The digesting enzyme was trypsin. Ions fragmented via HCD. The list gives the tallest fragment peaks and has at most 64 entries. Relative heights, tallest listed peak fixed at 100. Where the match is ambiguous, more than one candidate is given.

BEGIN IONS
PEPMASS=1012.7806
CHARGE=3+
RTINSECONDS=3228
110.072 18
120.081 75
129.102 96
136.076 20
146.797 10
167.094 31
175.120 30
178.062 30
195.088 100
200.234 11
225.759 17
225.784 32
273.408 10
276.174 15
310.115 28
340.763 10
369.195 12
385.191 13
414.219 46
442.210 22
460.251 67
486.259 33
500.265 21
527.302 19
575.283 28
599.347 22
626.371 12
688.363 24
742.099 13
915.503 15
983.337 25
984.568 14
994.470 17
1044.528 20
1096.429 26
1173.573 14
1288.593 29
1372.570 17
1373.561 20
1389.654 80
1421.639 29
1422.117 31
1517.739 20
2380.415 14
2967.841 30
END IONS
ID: GHDGENEDELFEFKTDEEQVIDGLDR, 99%
Modifications: none
Formula: C128H190N34O52
Precursor mass error: -2.3 ppm
Share of listed intensity explained: 53%
Backbone bonds with an ion: 14 of 25
Assignments: 110.072 -> immonium H, 120.081 -> immonium F, 167.094 -> a2, 175.120 -> y1, 195.088 -> b2, 276.174 -> int. FK, 310.115 -> b3, 460.251 -> y4, 575.283 -> y5, 688.363 -> y6, 915.503 -> y8, 983.337 -> b9, 1044.528 -> y9, 1096.429 -> b10, 1173.573 -> y10, 1288.593 -> y11, 1389.654 -> y12, 1421.639 -> y24^2, 1517.739 -> y13